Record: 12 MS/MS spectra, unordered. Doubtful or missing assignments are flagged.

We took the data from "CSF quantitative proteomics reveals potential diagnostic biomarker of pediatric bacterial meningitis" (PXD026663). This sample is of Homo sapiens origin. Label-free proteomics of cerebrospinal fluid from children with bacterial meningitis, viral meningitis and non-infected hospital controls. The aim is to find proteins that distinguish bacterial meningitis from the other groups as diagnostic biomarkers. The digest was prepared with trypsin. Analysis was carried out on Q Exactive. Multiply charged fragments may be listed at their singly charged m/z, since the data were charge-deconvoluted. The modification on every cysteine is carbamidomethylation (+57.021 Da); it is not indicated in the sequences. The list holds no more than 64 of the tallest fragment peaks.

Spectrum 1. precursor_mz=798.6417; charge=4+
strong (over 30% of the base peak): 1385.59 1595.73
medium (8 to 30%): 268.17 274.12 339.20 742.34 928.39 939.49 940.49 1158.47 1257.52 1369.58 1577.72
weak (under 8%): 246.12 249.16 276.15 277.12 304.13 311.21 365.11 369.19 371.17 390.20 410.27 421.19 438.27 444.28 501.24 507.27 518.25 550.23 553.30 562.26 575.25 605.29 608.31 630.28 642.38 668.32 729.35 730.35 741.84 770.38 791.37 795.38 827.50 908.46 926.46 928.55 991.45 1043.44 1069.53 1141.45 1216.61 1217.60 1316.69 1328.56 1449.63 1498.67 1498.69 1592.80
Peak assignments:
mz,ion
444.28,y4
642.38,y6 +PT
827.50,y8 +GK
928.55,y9 +T
1316.69,y12 +CEV
1592.80,y14 +FE
1069.53,y19²⁺
770.38,b7-H2O
562.26,b10-H2O²⁺
1369.58,b12-H2O
741.84,b13-H2O²⁺
791.37,b14-H2O²⁺
Top candidate: QPTNIYAHESMDIVFECEVTGKPTPTVK (prob. 90%)
Mods: only the fixed ones
Elemental formula: C140H219N35O46S2
Precursor mass error: +1.9 ppm
Bonds covered: 7 of 27
Observed mass: 3190.538 Da

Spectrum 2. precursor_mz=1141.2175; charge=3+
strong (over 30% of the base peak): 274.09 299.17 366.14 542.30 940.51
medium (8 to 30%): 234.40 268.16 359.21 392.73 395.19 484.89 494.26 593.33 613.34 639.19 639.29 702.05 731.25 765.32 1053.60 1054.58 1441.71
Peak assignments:
mz,ion
542.30,y5
613.34,y6 +A
940.51,y9 +PMV
1053.60,y10 +L
1441.71,y14
299.17,b3 +VQA
494.26,int. PEPAV
593.33,int. PEPAVV
Top candidate: VQALNDMGFAPEPAVVM[Oxidation]GHSGEDLPMVAPGNVR (prob. 35%); alternatively VQALNDM[Oxidation]GFAPEPAVVMGHSGEDLPMVAPGNVR (prob. 25%)
Observed mass: 3420.631 Da

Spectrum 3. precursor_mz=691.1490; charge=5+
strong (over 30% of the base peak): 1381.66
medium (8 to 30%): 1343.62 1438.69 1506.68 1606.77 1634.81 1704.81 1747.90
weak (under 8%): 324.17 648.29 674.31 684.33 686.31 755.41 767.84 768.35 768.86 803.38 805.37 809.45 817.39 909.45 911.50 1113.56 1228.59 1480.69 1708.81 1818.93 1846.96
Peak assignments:
mz,ion
1506.68,y12
1634.81,y13 +K
1747.90,y14 +L
1846.96,y15 +V
1704.81,b16
Top candidate: NLVGVTM[Oxidation]TNCGITDLVLKDCPKMMFIHATR (prob. 55%)
Observed mass: 3450.709 Da

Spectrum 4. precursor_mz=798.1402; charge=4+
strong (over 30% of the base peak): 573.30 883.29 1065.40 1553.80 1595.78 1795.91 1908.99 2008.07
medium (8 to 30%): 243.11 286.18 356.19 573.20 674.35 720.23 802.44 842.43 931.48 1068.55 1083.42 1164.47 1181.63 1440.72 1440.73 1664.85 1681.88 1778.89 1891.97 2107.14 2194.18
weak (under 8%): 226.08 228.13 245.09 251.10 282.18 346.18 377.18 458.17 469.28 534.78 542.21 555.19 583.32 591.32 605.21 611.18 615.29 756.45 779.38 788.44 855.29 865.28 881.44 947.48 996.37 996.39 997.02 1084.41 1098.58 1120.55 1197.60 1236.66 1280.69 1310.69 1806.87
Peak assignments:
mz,ion
377.18,y3 +SDR
573.30,y5 +PV
674.35,y6 +T
802.44,y7 +K
931.48,y8 +E
1068.55,y9 +H
534.78,y9²⁺
1181.63,y10 +L
591.32,y10²⁺
1280.69,y11 +V
1440.72,y12 +C
1553.80,y13 +L
1681.88,y14 +Q
1795.91,y15 +N
1908.99,y16 +L
2008.07,y17 +V
2107.14,y18 +V
2194.18,y19 +S
245.09,b2 +M[Oxidation]P
605.21,b5 +CAE
720.23,b6 +D
883.29,b7 +Y
996.39,b8 +L
1083.42,b9 +S
1664.85,y14-NH3
1778.89,y15-NH3
1891.97,y16-NH3
865.28,b7-H2O
1065.40,b9-H2O
1164.47,b10-H2O
228.13,int. LN
243.11,int. NQ
286.18,int. SVV
356.19,int. LNQ
573.20,int. PCAED
Top candidate: M[Oxidation]PCAEDYLSVVLNQLCVLHEKTPVSDR (prob. 98%)
Mods: oxidation on M1
Elemental formula: C136H221N37O45S3
Precursor mass error: +0.4 ppm
Bonds covered: 20 of 26
Observed mass: 3188.532 Da

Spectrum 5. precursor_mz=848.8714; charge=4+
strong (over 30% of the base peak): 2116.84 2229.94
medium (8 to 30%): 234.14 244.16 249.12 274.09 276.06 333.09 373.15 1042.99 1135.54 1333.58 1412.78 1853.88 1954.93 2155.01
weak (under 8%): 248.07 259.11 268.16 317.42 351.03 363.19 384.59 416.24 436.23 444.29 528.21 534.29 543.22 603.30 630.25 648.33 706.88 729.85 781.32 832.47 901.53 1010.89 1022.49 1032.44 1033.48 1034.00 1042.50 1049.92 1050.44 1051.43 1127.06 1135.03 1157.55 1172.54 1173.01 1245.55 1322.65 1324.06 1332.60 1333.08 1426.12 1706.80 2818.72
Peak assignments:
mz,ion
234.14,y2 +SK
363.19,y3 +E
781.32,y7
528.21,y9²⁺ +CN
2116.84,y18
2229.94,y19 +L
1245.55,y21²⁺ +FI
1332.60,y23²⁺ +SS
276.06,b2 +CD
333.09,b3 +G
543.22,b5 +PL
630.25,b6 +S
1050.44,b10
1049.92,y18-H2O²⁺
1324.06,y23-NH3²⁺
1032.44,b10-H2O
248.07,a2
268.16,int. GPL
603.30,int. PHRPD
Top candidate: CDGPLSVSSFILPHRPDNEESCNSSEDESK (prob. 90%)
Mods: only the fixed ones
Elemental formula: C138H214N40O56S2
Precursor mass error: -0.1 ppm
Bonds covered: 13 of 29
Observed mass: 3391.456 Da

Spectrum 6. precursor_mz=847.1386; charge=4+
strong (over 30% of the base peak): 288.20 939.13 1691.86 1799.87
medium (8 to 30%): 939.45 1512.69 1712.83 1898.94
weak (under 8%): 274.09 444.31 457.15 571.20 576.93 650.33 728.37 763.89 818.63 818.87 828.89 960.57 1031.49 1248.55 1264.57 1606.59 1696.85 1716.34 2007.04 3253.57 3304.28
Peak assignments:
mz,ion
288.20,y2 +LR
650.33,y10²⁺
728.37,y12²⁺ +GV
763.89,y13²⁺ +A
1712.83,y15 +GE
1799.87,y16 +S
1898.94,y17 +V
1031.49,y18²⁺ +Y
939.13,y24³⁺
818.63,y28⁴⁺
571.20,b5
457.15,int. PDED
818.87,y28⁴⁺+i
Top candidate: NPDEDPRGPWCYVSGEAGVPEKRPCEDLR (prob. 90%)
Mods: only the fixed ones
Elemental formula: C143H217N43O49S2
Precursor mass error: +0.0 ppm
Bonds covered: 10 of 28
Observed mass: 3384.525 Da

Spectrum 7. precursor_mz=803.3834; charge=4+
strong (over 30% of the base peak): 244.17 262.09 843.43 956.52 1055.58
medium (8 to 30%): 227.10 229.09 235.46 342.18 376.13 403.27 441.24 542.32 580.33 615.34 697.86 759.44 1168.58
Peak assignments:
mz,ion
403.27,y3 +KQK
615.34,y5 +PD
843.43,y7 +NN
956.52,y8 +I
1055.58,y9 +V
1168.58,y21²⁺
262.09,b2 +M[Oxidation]N
376.13,b3 +N
229.09,int. NN
342.18,int. INN
441.24,int. VINN
Top candidate: M[Oxidation]NNGDVDLTSDRYSMVGGNLVINNPDKQK (prob. 85%)
Mods: oxidation on M1
Elemental formula: C132H216N40O49S2
Precursor mass error: -1.1 ppm
Bonds covered: 8 of 28
Observed mass: 3209.504 Da

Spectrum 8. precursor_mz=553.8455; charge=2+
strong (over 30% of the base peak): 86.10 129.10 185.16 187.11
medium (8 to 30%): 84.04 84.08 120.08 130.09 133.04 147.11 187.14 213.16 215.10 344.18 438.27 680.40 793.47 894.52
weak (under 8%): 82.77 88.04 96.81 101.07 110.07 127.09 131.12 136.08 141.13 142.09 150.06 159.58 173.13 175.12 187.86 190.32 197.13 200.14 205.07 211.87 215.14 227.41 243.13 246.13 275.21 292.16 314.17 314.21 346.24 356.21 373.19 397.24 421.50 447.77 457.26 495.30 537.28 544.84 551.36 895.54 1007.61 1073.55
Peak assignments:
mz,ion
147.11,y1 +K
275.21,y2 +K
438.27,y3 +Y
551.36,y4 +L
680.40,y5 +E
793.47,y6 +L
397.24,y6²⁺
894.52,y7 +T
447.77,y7²⁺
1007.61,y8 +L
213.16,b2 +VL
314.21,b3 +T
129.10,y1-H2O
130.09,y1-NH3
495.30,y8-H2O²⁺
185.16,a2
544.84,precursor-H2O²⁺
187.14,int. LT-CO
197.13,int. LT-H2O
215.14,int. LT
243.13,int. LE
292.16,int. YK
344.18,int. TLE
457.26,int. LTLE
84.04,immonium E-H2O
84.08,immonium K-NH3
86.10,immonium L/I
136.08,immonium Y
Top candidate: VLTLELYKK (prob. 99%)
Mods: none
Elemental formula: C53H91N11O14
Precursor mass error: +1.6 ppm
Bonds covered: 8 of 8
Observed mass: 1105.676 Da

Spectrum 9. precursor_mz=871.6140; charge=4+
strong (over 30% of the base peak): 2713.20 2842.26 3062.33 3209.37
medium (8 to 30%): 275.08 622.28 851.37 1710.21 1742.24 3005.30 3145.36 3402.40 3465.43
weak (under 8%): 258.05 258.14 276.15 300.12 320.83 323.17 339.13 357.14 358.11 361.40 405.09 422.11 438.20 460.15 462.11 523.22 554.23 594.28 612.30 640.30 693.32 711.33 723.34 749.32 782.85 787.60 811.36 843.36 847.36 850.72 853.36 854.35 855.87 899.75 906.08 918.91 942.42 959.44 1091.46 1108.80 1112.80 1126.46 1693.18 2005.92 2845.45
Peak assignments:
mz,ion
276.15,y2 +EK
749.32,y6
959.44,y8 +PL
723.34,y12²⁺
2005.92,y17
850.72,y22³⁺
2713.20,y23 +Y
2842.26,y24 +E
3005.30,y25 +Y
3062.33,y26 +G
3209.37,y27 +M[Oxidation]
275.08,b2 +CN
422.11,b3 +M[Oxidation]
258.14,y2-H2O
942.42,y8-NH3
3145.36,y27-CH4SO
258.05,b2-NH3
405.09,b3-NH3
462.11,b4-NH3
Top candidate: CNM[Oxidation]GYEYSERGDAVCTESGWRPLPSCEEK (prob. 90%)
Mods: oxidation on M3
Elemental formula: C143H215N41O53S4
Precursor mass error: -0.1 ppm
Bonds covered: 11 of 28
Observed mass: 3482.427 Da

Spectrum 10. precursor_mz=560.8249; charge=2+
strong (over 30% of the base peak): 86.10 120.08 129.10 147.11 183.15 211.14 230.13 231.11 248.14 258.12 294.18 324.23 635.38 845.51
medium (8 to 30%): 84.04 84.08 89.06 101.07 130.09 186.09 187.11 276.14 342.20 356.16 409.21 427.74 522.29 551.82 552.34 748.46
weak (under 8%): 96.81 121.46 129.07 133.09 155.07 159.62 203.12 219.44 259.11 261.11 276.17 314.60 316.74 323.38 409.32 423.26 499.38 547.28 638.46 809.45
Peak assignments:
mz,ion
147.11,y1 +K
294.18,y2 +F
409.21,y3 +D
522.29,y4 +L
635.38,y5 +L
748.46,y6 +I
845.51,y7 +P
423.26,y7²⁺
276.14,b2 +QF
129.10,y1-H2O
130.09,y1-NH3
276.17,y2-H2O
258.12,b2-H2O
259.11,b2-NH3
356.16,b3-NH3
101.07,a1
248.14,a2
551.82,precursor-H2O²⁺
183.15,int. PI-CO
211.14,int. PI
324.23,int. PIL
342.20,int. LLD
552.34,int. PILLD
84.04,immonium Q-NH3
84.08,immonium K-NH3
86.10,immonium L/I
120.08,immonium F
Top candidate: QFPILLDFK (prob. 99%)
Mods: none
Elemental formula: C56H85N11O13
Precursor mass error: +2.2 ppm
Bonds covered: 7 of 8
Observed mass: 1119.635 Da

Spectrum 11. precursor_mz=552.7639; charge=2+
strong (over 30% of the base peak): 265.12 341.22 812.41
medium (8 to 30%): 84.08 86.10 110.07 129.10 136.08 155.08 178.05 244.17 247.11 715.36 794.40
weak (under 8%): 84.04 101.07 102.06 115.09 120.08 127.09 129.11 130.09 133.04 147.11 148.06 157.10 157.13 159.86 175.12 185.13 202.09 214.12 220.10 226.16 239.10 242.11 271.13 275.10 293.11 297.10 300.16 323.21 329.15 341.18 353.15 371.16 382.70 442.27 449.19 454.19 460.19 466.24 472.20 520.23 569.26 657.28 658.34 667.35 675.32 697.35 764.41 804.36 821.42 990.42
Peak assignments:
mz,ion
147.11,y1 +K
244.17,y2 +P
341.22,y3 +P
442.27,y4 +T
658.34,y6 +SE
715.36,y7 +G
812.41,y8 +P
293.11,b2 +EY
129.10,y1-H2O
130.09,y1-NH3
226.16,y2-H2O
323.21,y3-H2O
697.35,y7-H2O
794.40,y8-H2O
275.10,b2-H2O
102.06,a1
265.12,a2
127.09,int. PG-CO
155.08,int. PG
242.11,int. PGS
371.16,int. PGSE
472.20,int. PGSET
569.26,int. PGSETP
84.04,immonium E-H2O
84.08,immonium K-NH3
136.08,immonium Y
Top candidate: EYPGSETPPK (prob. 99%)
Mods: none
Elemental formula: C49H73N11O18
Precursor mass error: -0.2 ppm
Bonds covered: 7 of 9
Observed mass: 1103.513 Da

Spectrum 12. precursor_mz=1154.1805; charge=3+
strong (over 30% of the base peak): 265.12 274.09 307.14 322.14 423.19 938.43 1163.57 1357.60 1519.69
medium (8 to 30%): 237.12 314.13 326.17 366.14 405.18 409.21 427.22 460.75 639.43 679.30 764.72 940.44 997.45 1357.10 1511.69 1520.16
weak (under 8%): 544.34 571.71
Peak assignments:
mz,ion
307.14,y2 +CK
938.43,y7
1163.57,y9 +PK
1357.10,y23²⁺
1519.69,y26²⁺ +PDI
322.14,b3 +TGY
423.19,b4 +T
405.18,b4-H2O
237.12,int. YT-CO
265.12,int. YT
314.13,int. TPD
326.17,int. PDI
427.22,int. TPDI
1357.60,y23²⁺+i
Top candidate: TGYTPDITGTSCVDLNECNQAPKPCNFICK (prob. 60%)
Observed mass: 3459.520 Da